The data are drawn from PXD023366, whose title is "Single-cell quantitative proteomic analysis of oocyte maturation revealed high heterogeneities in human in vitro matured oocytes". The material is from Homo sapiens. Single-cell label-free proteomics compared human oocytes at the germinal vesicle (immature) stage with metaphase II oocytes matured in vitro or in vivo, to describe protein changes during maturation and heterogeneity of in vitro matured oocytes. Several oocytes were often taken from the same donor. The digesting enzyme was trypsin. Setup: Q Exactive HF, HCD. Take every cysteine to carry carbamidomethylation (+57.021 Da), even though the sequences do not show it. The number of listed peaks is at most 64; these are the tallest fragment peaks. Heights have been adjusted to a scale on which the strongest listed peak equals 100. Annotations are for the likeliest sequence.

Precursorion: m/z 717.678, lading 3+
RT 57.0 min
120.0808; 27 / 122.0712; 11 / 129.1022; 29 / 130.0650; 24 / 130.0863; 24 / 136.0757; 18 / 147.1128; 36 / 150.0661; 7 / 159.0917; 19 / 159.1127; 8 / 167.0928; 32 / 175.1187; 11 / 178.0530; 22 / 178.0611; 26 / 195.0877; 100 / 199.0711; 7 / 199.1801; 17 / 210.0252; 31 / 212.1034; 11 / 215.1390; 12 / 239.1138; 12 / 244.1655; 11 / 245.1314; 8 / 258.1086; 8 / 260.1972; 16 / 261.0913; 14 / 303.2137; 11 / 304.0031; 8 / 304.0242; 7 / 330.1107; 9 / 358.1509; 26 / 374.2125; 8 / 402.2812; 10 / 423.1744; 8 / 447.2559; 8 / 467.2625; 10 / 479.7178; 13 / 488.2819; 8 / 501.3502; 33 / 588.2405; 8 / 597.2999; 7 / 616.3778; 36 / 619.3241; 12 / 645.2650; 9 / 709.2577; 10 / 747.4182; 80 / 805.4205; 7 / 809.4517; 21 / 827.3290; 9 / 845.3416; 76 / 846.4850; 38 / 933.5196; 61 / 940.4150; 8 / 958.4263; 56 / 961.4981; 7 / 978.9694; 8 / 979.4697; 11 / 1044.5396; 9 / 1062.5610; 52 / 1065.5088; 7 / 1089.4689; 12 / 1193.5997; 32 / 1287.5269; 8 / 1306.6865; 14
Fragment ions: 129.10 -> y1-18, 130.09 -> y1-17, 136.08 -> Imm-Y, 147.11 -> y1, 167.09 -> a2, 195.09 -> b2, 245.13 -> int(LM), 258.11 -> int(EGA), 261.09 -> int(ME), 303.21 -> y2, 358.15 -> b3, 374.21 -> y6(2+), 402.28 -> y3, 423.17 -> b8(2+), 467.26 -> y8(2+), 479.72 -> b9(2+), 501.35 -> y4, 588.24 -> b5, 597.30 -> y10(2+), 616.38 -> y5, 645.27 -> b6, 747.42 -> y6, 827.33 -> b8-18, 845.34 -> b8, 846.49 -> y7, 933.52 -> y8, 940.42 -> b9-18, 958.43 -> b9, 978.97 -> y17(2+), 979.47 -> y17(2+) isotope, 1062.56 -> y9, 1089.47 -> b10, 1193.60 -> y10, 1287.53 -> b12-18, 1306.69 -> y11
Interpretation: GHYTEGAELMESVMDVVRK
Confidence: 0.99
Modifications: none
Theoretical neutral mass: 2150.0136 Da
Matched intensity: 70%
Order not fixed by the main ion series: G1-H2, T4-E5, A7-E8